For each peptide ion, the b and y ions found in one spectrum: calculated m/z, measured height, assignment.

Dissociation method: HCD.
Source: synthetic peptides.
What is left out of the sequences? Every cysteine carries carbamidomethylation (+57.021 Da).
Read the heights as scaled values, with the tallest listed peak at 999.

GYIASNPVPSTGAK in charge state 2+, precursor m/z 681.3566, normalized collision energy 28
#1 147.1128 | 18 "y(1)"
#2 218.1499 | 8 "y(2)"
#3 221.0921 | 282 "b(2)"
#4 275.1714 | 39 "y(3)"
#5 330.1898 | 3 "y(7) 2+"
#6 334.1761 | 523 "b(3)"
#7 378.7162 | 63 "y(8) 2+"
#8 405.2133 | 163 "b(4)"
#9 435.7376 | 29 "y(9) 2+"
#10 463.2511 | 27 "y(5)"
#11 479.2536 | 11 "y(10) 2+"
#12 492.2453 | 59 "b(5)"
#13 514.7722 | 9 "y(11) 2+"
#14 560.3038 | 786 "y(6)"
#15 606.2882 | 39 "b(6)"
#16 652.8459 | 3 "y(13) 2+"
#17 659.3723 | 60 "y(7)"
#18 703.3409 | 6 "b(7)"
#19 756.4250 | 999 "y(8)"
#20 802.4094 | 19 "b(8)"
#21 870.4680 | 186 "y(9)"
#22 957.5000 | 298 "y(10)"
#23 1028.5371 | 265 "y(11)"
#24 1141.6212 | 24 "y(12)"

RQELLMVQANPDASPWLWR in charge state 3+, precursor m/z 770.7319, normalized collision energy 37
#1 175.1190 | 205 "y(1)"
#2 361.1983 | 133 "y(2)"
#3 379.2108 | 40 "y(5) 2+"
#4 386.2127 | 37 "b(6) 2+"
#5 414.2096 | 102 "b(3)"
#6 435.7469 | 40 "b(7) 2+"
#7 474.2823 | 69 "y(3)"
#8 527.2936 | 138 "b(4)"
#9 564.2853 | 38 "y(9) 2+"
#10 640.3777 | 524 "b(5)"
#11 660.3616 | 60 "y(4)"
#12 757.4144 | 422 "y(5)"
#13 771.4182 | 999 "b(6)"
#14 844.4464 | 210 "y(6)"
#15 870.4866 | 328 "b(7)"
#16 915.4835 | 543 "y(7)"
#17 998.5452 | 163 "b(8)"
#18 1030.5105 | 175 "y(8)"
#19 1069.5823 | 63 "b(9)"
#20 1127.5632 | 568 "y(9)"
#21 1183.6252 | 126 "b(10)"
#22 1241.6062 | 109 "y(10)"
#23 1312.6433 | 68 "y(11)"

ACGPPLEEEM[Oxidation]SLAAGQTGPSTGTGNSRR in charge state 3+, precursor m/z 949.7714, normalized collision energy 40
#1 175.1190 | 999 "y(1)"
#2 232.0750 | 445 "b(2)"
#3 289.0965 | 459 "b(3)"
#4 331.2201 | 56 "y(2)"
#5 374.1964 | 93 "y(7) 2+"
#6 386.1493 | 92 "b(4)"
#7 418.2521 | 67 "y(3)"
#8 424.7203 | 80 "y(8) 2+"
#9 468.2363 | 60 "y(9) 2+"
#10 483.2020 | 70 "b(5)"
#11 516.7627 | 126 "y(10) 2+"
#12 545.2734 | 353 "y(11) 2+"
#13 589.3165 | 156 "y(5)"
#14 595.7972 | 197 "y(12) 2+"
#15 596.2861 | 210 "b(6)"
#16 659.8265 | 96 "y(13) 2+"
#17 688.3373 | 281 "y(14) 2+"
#18 723.8558 | 287 "y(15) 2+"
#19 725.3287 | 82 "b(7)"
#20 747.3856 | 152 "y(7)"
#21 759.3744 | 378 "y(16) 2+"
#22 815.9164 | 394 "y(17) 2+"
#23 859.4324 | 376 "y(18) 2+"
#24 997.4714 | 92 "y(20) 2+"
#25 1032.5181 | 93 "y(10)"
#26 1061.9927 | 77 "y(21) 2+"
#27 1089.5396 | 160 "y(11)"
#28 1126.5140 | 71 "y(22) 2+"
#29 1190.5873 | 201 "y(12)"
#30 1231.5824 | 162 "y(24) 2+"

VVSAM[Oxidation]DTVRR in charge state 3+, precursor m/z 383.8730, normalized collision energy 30
#1 175.1190 | 271 "y(1)"
#2 199.1441 | 159 "b(2)"
#3 266.1717 | 421 "y(4) 2+"
#4 323.6852 | 62 "y(5) 2+"
#5 397.2029 | 70 "y(6) 2+"
#6 432.7214 | 101 "y(7) 2+"
#7 476.2375 | 999 "y(8) 2+"
#8 525.7717 | 325 "y(9) 2+"
#9 531.3362 | 33 "y(4)"
#10 646.3631 | 16 "y(5)"

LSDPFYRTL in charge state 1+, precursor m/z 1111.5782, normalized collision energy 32
#1 233.1496 | 4 "y(2)"
#2 316.1503 | 5 "b(3)"
#3 389.2507 | 10 "y(3)"
#4 413.2031 | 5 "b(4)"
#5 552.3140 | 8 "y(4)"
#6 560.2715 | 12 "b(5)"
#7 723.3348 | 9 "b(6)"
#8 796.4352 | 999 "y(6)"
#9 879.4359 | 21 "b(7)"
#10 911.4622 | 7 "y(7)"
#11 980.4836 | 9 "b(8)"
#12 998.4942 | 43 "y(8)"

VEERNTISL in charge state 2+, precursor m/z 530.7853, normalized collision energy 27
#1 132.1019 | 211 "y(1)"
#2 219.1339 | 951 "y(2)"
#3 229.1183 | 110 "b(2)"
#4 332.2180 | 14 "y(3)"
#5 365.1799 | 212 "b(6) 2+"
#6 421.7220 | 32 "b(7) 2+"
#7 465.2380 | 135 "b(8) 2+"
#8 514.2620 | 22 "b(4)"
#9 628.3049 | 35 "b(5)"
#10 703.4097 | 23 "y(6)"
#11 729.3526 | 538 "b(6)"
#12 832.4523 | 197 "y(7)"
#13 842.4366 | 999 "b(7)"
#14 929.4687 | 248 "b(8)"
#15 961.4949 | 96 "y(8)"

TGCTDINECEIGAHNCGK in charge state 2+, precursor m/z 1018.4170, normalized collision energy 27
#1 319.1071 | 321 "b(3)"
#2 364.1649 | 332 "y(3)"
#3 478.2079 | 533 "y(4)"
#4 535.1817 | 470 "b(5)"
#5 615.2668 | 493 "y(5)"
#6 648.2657 | 324 "b(6)"
#7 743.3253 | 999 "y(7)"
#8 856.4094 | 408 "y(8)"
#9 939.3824 | 245 "y(16) 2+"
#10 985.4520 | 192 "y(9)"
#11 1145.4827 | 469 "y(10)"
#12 1180.4246 | 169 "b(10)"
#13 1274.5253 | 258 "y(11)"
#14 1388.5681 | 718 "y(12)"
#15 1501.6522 | 329 "y(13)"

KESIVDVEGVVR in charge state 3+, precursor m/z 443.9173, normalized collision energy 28
#1 175.1190 | 146 "y(1)"
#2 187.1315 | 14 "y(3) 2+"
#3 215.6423 | 11 "y(4) 2+"
#4 258.1448 | 36 "b(2)"
#5 274.1874 | 111 "y(2)"
#6 279.1683 | 25 "b(5) 2+"
#7 280.1635 | 17 "y(5) 2+"
#8 329.6978 | 34 "y(6) 2+"
#9 336.6818 | 47 "b(6) 2+"
#10 345.1768 | 11 "b(3)"
#11 373.2558 | 68 "y(3)"
#12 386.2160 | 15 "b(7) 2+"
#13 387.2112 | 6 "y(7) 2+"
#14 430.2773 | 999 "y(4)"
#15 458.2609 | 252 "b(4)"
#16 479.2480 | 6 "b(9) 2+"
#17 557.3293 | 127 "b(5)"
#18 559.3198 | 672 "y(5)"
#19 601.3248 | 10 "y(11) 2+"
#20 658.3882 | 80 "y(6)"
#21 672.3563 | 793 "b(6)"
#22 771.4247 | 248 "b(7)"
#23 773.4152 | 121 "y(7)"
#24 900.4673 | 6 "b(8)"
#25 957.4888 | 18 "b(9)"

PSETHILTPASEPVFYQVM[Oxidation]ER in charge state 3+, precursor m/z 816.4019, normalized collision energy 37
#1 175.1190 | 427 "y(1)"
#2 185.0921 | 185 "b(2)"
#3 304.1616 | 118 "y(2)"
#4 314.1347 | 332 "b(3)"
#5 389.7083 | 72 "b(7) 2+"
#6 415.1823 | 164 "b(4)"
#7 440.2322 | 78 "b(8) 2+"
#8 451.1969 | 141 "y(3)"
#9 488.7585 | 123 "b(9) 2+"
#10 550.2654 | 349 "y(4)"
#11 552.2413 | 999 "b(5)"
#12 567.7931 | 71 "b(11) 2+"
#13 665.3253 | 932 "b(6)"
#14 678.3239 | 462 "y(5)"
#15 778.4094 | 847 "b(7)"
#16 841.3873 | 572 "y(6)"
#17 879.4570 | 714 "b(8)"
#18 988.4557 | 945 "y(7)"
#19 1047.5470 | 171 "b(10)"
#20 1087.5240 | 212 "y(8)"
#21 1184.5769 | 397 "y(9)"
#22 1263.6216 | 192 "b(12)"

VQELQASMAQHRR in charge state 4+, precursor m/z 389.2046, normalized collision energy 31
#1 175.1190 | 645 "y(1)"
#2 228.1343 | 558 "b(2)"
#3 334.1910 | 395 "y(5) 2+"
#4 357.1768 | 646 "b(3)"
#5 362.1858 | 36 "y(9) 3+"
#6 399.7112 | 348 "y(6) 2+"
#7 443.2272 | 967 "y(7) 2+"
#8 468.2790 | 49 "y(3)"
#9 470.2609 | 312 "b(4)"
#10 478.7458 | 999 "y(8) 2+"
#11 542.7751 | 66 "y(9) 2+"
#12 599.3171 | 43 "y(10) 2+"

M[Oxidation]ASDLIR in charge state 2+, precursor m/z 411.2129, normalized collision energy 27
#1 175.1190 | 315 "y(1)"
#2 219.0798 | 264 "b(2)"
#3 288.2030 | 293 "y(2)"
#4 302.1767 | 11 "y(5) 2+"
#5 306.1118 | 35 "b(3)"
#6 401.2871 | 350 "y(3)"
#7 421.1388 | 29 "b(4)"
#8 516.3140 | 291 "y(4)"
#9 534.2228 | 10 "b(5)"
#10 603.3461 | 999 "y(5)"
#11 674.3832 | 424 "y(6)"

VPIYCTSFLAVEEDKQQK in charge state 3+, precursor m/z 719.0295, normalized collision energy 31
#1 147.1128 | 224 "y(1)"
#2 197.1284 | 607 "b(2)"
#3 266.1661 | 41 "y(4) 2+"
#4 275.1714 | 116 "y(2)"
#5 310.2125 | 143 "b(3)"
#6 388.2009 | 36 "y(6) 2+"
#7 403.2299 | 111 "y(3)"
#8 452.7222 | 122 "y(7) 2+"
#9 473.2758 | 92 "b(4)"
#10 502.2564 | 219 "y(8) 2+"
#11 531.3250 | 173 "y(4)"
#12 537.7749 | 162 "y(9) 2+"
#13 594.3170 | 76 "y(10) 2+"
#14 633.3065 | 42 "b(5)"
#15 646.3519 | 222 "y(5)"
#16 667.8512 | 37 "y(11) 2+"
#17 711.3672 | 88 "y(12) 2+"
#18 734.3542 | 47 "b(6)"
#19 761.8910 | 167 "y(13) 2+"
#20 775.3945 | 367 "y(6)"
#21 821.3862 | 128 "b(7)"
#22 841.9064 | 438 "y(14) 2+"
#23 904.4371 | 698 "y(7)"
#24 923.4380 | 999 "y(15) 2+"
#25 968.4546 | 255 "b(8)"
#26 979.9800 | 332 "y(16) 2+"
#27 1003.5055 | 446 "y(8)"
#28 1028.5065 | 212 "y(17) 2+"
#29 1074.5426 | 438 "y(9)"
#30 1081.5387 | 129 "b(9)"
#31 1152.5758 | 154 "b(10)"
#32 1187.6266 | 165 "y(10)"
#33 1334.6951 | 60 "y(11)"
#34 1421.7271 | 50 "y(12)"
#35 1522.7748 | 58 "y(13)"